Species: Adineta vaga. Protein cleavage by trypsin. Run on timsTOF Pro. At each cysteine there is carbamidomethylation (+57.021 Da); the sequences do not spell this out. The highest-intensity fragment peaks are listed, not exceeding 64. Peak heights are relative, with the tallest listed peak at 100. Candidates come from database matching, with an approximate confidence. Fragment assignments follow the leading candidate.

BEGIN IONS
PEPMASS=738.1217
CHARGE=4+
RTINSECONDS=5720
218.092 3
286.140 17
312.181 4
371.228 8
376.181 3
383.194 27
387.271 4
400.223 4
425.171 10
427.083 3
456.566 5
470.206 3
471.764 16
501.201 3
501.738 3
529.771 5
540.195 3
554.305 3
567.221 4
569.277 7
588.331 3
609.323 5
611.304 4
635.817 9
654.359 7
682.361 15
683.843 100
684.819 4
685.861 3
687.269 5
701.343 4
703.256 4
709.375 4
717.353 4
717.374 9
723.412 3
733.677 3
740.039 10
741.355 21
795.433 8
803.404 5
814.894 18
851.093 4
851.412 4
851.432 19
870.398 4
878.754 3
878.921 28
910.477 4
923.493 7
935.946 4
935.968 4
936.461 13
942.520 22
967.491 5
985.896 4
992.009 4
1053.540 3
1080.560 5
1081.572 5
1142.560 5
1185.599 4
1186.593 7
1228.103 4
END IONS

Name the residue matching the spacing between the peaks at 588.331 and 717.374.
The gap is 129.043, which matches glutamate (E), residue mass 129.043.

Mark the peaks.
y(2) +HR (312.18); y(4) +YI (588.33); y(5) +E (717.37); y(7) +PK (942.52); y(7)(2+) (471.76); y(11)(2+) (683.84); y(12)(2+) +D (741.36); y(13)(2+) +F (814.89); y(14)(2+) +Q (878.92); y(16)(2+) +II (992.01); y(18)(2+) +DW (1142.56); y(21)(3+) +PAV (851.09); b(3) +GLD (286.14); b(9) (967.49); b(10) +I (1080.56); y(14)-NH3(2+) (870.40); int PAVD (383.19); int DPPD (425.17); int PAVDW (569.28); int PAVDWI (682.36); b(10) isotope (1081.57)

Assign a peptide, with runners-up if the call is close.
{"GLDIPAVDWIIQFDPPDDPKEYIHR": "99%"}

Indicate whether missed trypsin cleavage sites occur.
1 left uncut: after K20.